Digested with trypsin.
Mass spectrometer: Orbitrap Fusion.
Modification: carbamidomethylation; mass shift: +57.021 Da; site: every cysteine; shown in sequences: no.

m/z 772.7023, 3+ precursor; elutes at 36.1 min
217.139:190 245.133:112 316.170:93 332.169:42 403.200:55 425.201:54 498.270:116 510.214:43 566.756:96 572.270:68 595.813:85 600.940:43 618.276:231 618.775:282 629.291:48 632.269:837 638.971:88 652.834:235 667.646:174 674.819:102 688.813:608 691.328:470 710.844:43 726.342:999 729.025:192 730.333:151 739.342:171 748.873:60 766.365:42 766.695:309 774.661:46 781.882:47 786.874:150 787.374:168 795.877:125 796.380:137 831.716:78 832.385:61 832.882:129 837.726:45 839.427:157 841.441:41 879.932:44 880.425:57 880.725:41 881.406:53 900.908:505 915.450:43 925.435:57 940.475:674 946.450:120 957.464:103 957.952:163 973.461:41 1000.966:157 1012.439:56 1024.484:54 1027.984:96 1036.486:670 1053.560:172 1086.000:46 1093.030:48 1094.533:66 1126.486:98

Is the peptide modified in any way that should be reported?
Yes; deamidation on N9.

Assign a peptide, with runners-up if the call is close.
{"MIASLHDEN[Deamidated]NHITIPGFYDK": "95%"}

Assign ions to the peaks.
425.201 [y3]; 572.270 [y4]; 629.291 [y5]; 726.342 [y6]; 839.427 [y7]; 940.475 [y8]; 1053.560 [y9]; 595.813 [y10++]; 652.834 [y11++]; 832.385 [y14++]; 900.908 [y15++]; 1000.966 [y17++]; 667.646 [y17+++]; 1036.486 [y18++]; 691.328 [y18+++]; 1093.030 [y19++]; 729.025 [y19+++]; 245.133 [b2]; 316.170 [b3]; 403.200 [b4]; 1012.439 [b9]; 1126.486 [b10]; 632.269 [b11++]; 688.813 [b12++]; 739.342 [b13++]; 795.877 [b14++]; 946.450 [b17++]; 1027.984 [b18++]; 498.270 [b5-H2O]; 730.333 [b13-H2O++]; 786.874 [b14-H2O++]; 787.374 [b14-NH3++]; 217.139 [a2]; 766.695 [precursor-H2O+++]; 796.380 [b14++ isotope]